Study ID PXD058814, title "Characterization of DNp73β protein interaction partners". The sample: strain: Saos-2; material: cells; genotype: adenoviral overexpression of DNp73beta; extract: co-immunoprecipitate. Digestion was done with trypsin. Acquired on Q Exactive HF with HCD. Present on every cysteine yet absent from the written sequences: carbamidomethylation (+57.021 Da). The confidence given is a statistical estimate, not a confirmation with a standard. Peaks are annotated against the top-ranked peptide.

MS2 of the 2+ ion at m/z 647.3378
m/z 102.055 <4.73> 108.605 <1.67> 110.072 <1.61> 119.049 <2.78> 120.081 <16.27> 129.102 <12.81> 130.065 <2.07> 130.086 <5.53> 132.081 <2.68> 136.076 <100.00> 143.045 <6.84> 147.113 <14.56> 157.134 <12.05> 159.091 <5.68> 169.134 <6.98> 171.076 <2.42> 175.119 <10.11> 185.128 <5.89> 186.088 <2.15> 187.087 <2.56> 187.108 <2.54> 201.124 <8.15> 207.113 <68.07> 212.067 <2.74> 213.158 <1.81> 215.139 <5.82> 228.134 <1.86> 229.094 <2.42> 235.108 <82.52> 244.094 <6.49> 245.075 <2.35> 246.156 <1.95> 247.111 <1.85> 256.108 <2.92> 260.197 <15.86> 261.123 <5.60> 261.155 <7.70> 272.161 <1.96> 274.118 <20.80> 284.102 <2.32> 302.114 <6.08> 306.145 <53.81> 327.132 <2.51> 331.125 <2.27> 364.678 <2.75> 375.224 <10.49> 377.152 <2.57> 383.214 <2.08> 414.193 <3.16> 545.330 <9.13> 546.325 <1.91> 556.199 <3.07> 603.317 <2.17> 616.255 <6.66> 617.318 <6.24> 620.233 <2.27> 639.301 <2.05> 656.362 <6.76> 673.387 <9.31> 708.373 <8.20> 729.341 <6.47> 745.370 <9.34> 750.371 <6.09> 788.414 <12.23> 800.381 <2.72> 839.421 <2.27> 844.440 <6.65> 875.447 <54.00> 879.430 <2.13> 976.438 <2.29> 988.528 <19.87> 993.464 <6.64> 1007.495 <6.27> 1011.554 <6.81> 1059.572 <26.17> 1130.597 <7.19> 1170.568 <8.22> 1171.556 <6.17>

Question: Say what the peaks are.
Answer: 147.11 is y1 +K, 260.20 is y2 +I, 375.22 is y3 +D, 545.33 is y5 +GL, 673.39 is y6 +Q, 788.41 is y7 +D, 875.45 is y8 +S, 988.53 is y9 +L, 1059.57 is y10 +A, 1130.60 is y11 +A, 235.11 is b2 +YA, 306.15 is b3 +A, 129.10 is y1-H2O, 130.09 is y1-NH3, 656.36 is y6-NH3, 207.11 is a2, 157.13 is int AL-CO, 185.13 is int AL, 186.09 is int QG, 201.12 is int LS, 244.09 is int DQ, 272.16 is int ALS, 331.13 is int SDQ, 136.08 is imm Y

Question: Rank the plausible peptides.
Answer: YAALSDQGLDIK
Conf.: confident

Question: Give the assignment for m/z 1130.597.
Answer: m/z 1130.597 is due to y11, that is, the last 11 residues (AALSDQGLDIK), charge 1+.

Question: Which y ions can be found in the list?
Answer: y1, y2, y3, y5, y6, y7, y8, y9, y10 and y11.

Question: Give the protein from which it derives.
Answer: Palladin (PALLD, Q8WX93), residues 1348 to 1359.